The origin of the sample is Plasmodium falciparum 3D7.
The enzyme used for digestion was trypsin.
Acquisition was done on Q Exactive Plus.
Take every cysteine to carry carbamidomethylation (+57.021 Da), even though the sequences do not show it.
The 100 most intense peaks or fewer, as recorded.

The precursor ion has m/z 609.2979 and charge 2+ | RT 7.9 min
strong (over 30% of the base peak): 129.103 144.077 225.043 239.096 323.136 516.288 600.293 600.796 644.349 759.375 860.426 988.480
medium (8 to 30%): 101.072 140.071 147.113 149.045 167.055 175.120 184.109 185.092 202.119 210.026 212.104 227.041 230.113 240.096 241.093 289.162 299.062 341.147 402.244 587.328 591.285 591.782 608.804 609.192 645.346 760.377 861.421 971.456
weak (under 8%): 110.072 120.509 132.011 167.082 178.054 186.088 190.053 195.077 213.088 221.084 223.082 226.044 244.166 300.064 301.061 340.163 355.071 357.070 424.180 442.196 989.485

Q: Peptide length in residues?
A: 11 amino acid residues.

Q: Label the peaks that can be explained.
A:
175.120	y1
289.162	y2
402.244	y3
516.288	y4
587.328	y5
644.349	y6
759.375	y7
860.426	y8
988.480	y9
230.113	b2
971.456	y9-NH3
212.104	b2-H2O
213.088	b2-NH3
340.163	b3-H2O
341.147	b3-NH3
442.196	b4-NH3
101.072	a1
202.119	a2
600.293	p-H2O 2+
186.088	int AN
600.796	p-H2O 2+ isotope
760.377	y7 isotope
989.485	y9 isotope

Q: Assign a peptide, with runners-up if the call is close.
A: QTQTDGANINR (confidence 99%)

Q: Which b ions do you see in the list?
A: b2.